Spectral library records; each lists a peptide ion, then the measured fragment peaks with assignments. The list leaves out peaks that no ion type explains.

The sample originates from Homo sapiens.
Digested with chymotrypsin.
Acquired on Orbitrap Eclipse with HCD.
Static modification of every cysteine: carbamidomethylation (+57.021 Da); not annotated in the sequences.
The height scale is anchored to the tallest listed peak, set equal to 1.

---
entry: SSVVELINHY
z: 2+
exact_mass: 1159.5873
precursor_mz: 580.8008
peaks:
- {x: 136.075, h: 0.143, label: "immonium Y"}
- {x: 147.076, h: 0.182, label: "a(2)"}
- {x: 157.060, h: 0.075, label: "b(2)-H2O"}
- {x: 171.149, h: 0.238, label: "int. VV-CO"}
- {x: 175.071, h: 0.238, label: "b(2)"}
- {x: 187.108, h: 0.103, label: "int. SV"}
- {x: 199.144, h: 0.116, label: "int. VV"}
- {x: 200.140, h: 0.065, label: "int. IN-CO"}
- {x: 201.123, h: 0.127, label: "int. VE-CO"}
- {x: 215.139, h: 0.085, label: "int. EL-CO"}
- {x: 228.134, h: 0.109, label: "int. IN"}
- {x: 229.118, h: 0.202, label: "int. VE"}
- {x: 243.134, h: 0.108, label: "int. EL"}
- {x: 252.109, h: 0.187, label: "int. NH"}
- {x: 256.129, h: 1.000, label: "b(3)-H2O"}
- {x: 274.140, h: 0.450, label: "b(3)"}
- {x: 319.140, h: 0.634, label: "y(2)"}
- {x: 328.187, h: 0.079, label: "int. VVE"}
- {x: 342.203, h: 0.087, label: "int. VEL"}
- {x: 365.192, h: 0.096, label: "int. INH"}
- {x: 373.207, h: 0.114, label: "b(4)"}
- {x: 416.157, h: 0.168, label: "y(3)-NH3"}
- {x: 433.183, h: 0.591, label: "y(3)"}
- {x: 502.249, h: 0.069, label: "b(5)"}
- {x: 529.243, h: 0.083, label: "y(4)-NH3"}
- {x: 546.267, h: 0.369, label: "y(4)"}
- {x: 642.327, h: 0.086, label: "y(5)-NH3"}
- {x: 659.351, h: 0.477, label: "y(5)"}
- {x: 770.384, h: 0.250, label: "y(6)-H2O"}
- {x: 788.394, h: 0.894, label: "y(6)"}
- {x: 869.453, h: 0.066, label: "y(7)-H2O"}
- {x: 870.442, h: 0.218, label: "y(7)-NH3"}
- {x: 887.461, h: 0.961, label: "y(7)"}
- {x: 986.529, h: 0.195, label: "y(8)"}
Probability correct: 0.99

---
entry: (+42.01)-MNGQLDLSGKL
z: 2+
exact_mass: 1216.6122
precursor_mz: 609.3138
peaks:
- {x: 132.102, h: 1.000, label: "y(1)"}
- {x: 146.063, h: 0.590, label: "a(1)"}
- {x: 174.058, h: 0.493, label: "b(1)"}
- {x: 345.123, h: 0.313, label: "b(3)"}
- {x: 404.247, h: 0.504, label: "y(4)"}
- {x: 517.339, h: 0.297, label: "y(5)"}
- {x: 632.360, h: 0.586, label: "y(6)"}
- {x: 745.451, h: 0.626, label: "y(7)"}
- {x: 930.521, h: 0.519, label: "y(9)"}
- {x: 1044.567, h: 0.360, label: "y(10)"}
Probability correct: 0.99

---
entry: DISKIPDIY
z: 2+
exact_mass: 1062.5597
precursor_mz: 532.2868
peaks:
- {x: 136.076, h: 0.312, label: "immonium Y"}
- {x: 182.081, h: 0.389, label: "y(1)"}
- {x: 201.123, h: 1.000, label: "a(2)"}
- {x: 229.118, h: 0.114, label: "b(2)"}
- {x: 418.233, h: 0.184, label: "y(7)++"}
- {x: 507.245, h: 0.233, label: "y(4)"}
- {x: 539.318, h: 0.091, label: "b(5)-H2O"}
- {x: 557.328, h: 0.217, label: "b(5)"}
- {x: 654.381, h: 0.102, label: "b(6)"}
- {x: 769.408, h: 0.200, label: "b(7)"}
- {x: 835.457, h: 0.093, label: "y(7)"}
Probability correct: 0.99

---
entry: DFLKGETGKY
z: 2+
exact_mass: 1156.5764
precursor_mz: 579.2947
peaks:
- {x: 120.081, h: 0.174, label: "immonium F"}
- {x: 136.076, h: 0.379, label: "immonium Y"}
- {x: 182.081, h: 0.533, label: "y(1)"}
- {x: 235.108, h: 1.000, label: "a(2)"}
- {x: 263.103, h: 0.558, label: "b(2)"}
- {x: 561.304, h: 0.194, label: "b(5)"}
- {x: 654.309, h: 0.376, label: "y(6)"}
- {x: 782.404, h: 0.548, label: "y(7)"}
- {x: 848.414, h: 0.107, label: "b(8)"}
- {x: 895.488, h: 0.227, label: "y(8)"}
Probability correct: 0.99